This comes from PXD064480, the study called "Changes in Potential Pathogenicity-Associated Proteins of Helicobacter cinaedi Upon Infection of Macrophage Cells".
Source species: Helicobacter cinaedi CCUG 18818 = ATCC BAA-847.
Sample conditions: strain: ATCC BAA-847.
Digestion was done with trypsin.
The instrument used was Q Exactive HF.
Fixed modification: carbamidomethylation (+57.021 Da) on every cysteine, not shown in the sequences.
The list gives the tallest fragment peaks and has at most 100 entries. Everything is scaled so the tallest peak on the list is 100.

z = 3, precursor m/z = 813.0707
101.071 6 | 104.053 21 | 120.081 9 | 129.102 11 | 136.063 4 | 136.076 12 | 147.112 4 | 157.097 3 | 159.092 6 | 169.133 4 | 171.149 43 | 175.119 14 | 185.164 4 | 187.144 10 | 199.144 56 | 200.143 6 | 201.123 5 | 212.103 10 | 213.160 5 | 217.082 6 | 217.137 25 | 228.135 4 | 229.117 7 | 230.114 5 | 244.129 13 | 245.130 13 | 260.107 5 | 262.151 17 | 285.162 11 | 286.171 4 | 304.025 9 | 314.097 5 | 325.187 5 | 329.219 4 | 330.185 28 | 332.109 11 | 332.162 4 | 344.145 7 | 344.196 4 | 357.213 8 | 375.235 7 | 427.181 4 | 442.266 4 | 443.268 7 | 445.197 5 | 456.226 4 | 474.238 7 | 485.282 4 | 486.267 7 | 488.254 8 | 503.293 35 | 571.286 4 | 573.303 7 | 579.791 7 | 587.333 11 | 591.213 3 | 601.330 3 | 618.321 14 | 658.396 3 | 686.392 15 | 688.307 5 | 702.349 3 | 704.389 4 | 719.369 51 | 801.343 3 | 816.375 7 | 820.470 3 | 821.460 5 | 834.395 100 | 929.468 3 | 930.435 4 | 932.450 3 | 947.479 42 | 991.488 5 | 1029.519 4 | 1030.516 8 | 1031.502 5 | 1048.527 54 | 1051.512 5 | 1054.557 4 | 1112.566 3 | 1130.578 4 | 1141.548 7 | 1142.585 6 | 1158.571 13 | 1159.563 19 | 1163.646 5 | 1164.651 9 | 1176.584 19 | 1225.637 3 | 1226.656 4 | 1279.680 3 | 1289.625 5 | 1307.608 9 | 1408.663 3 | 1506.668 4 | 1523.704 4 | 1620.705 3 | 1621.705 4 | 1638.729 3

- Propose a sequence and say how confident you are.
  VVMISGVIN[Deamidated]DTMQTIDTDQLSR
ID confidence: high, 98%

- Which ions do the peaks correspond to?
  834.395,y7
199.144,b2
1048.527,y9
719.369,y6
171.149,a2
947.479,y8
503.293,y4
330.185,b3
217.137,int. MI-CO
104.053,immonium M
1176.584,y10
1159.563,y10-NH3
262.151,y2
686.392,b7
618.321,y5
175.119,y1
245.130,int. MI
1158.571,y10-H2O
244.129,int. SGV
129.102,int. GV-CO
332.109,int. N[Deamidated]DT
212.103,int. QT-H2O
357.213,int. ISGV
1030.516,y9-H2O
229.117,int. IN[Deamidated]
486.267,y4-NH3
344.145,int. IN[Deamidated]D
375.235,y3
474.238,y8 2+
579.791,y10-H2O 2+
443.268,b4
101.071,immonium Q
217.082,int. DT
213.160,int. VI
260.107,int. MQ
1031.502,y9-NH3
230.114,int. QT
1289.625,y11-H2O
314.097,int. N[Deamidated]DT-H2O
201.123,int. IS
1621.705,y14-NH3
485.282,y4-H2O
185.164,int. VI-CO
1029.519,b10
1130.578,b11
1506.668,y13-NH3
1523.704,y13
332.162,int. MIS
929.468,y8-H2O
1620.705,y14-H2O
157.097,int. GV
1408.663,y12
658.396,a7
1112.566,b11-H2O
1638.729,y14

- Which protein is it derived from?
  Penicillin-binding protein activator LpoB (HCBAA847_1005, A0AAI8MMB9), residues 73 to 94; number of other genes with the same peptide: 1.

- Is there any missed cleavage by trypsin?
  The peptide contains none.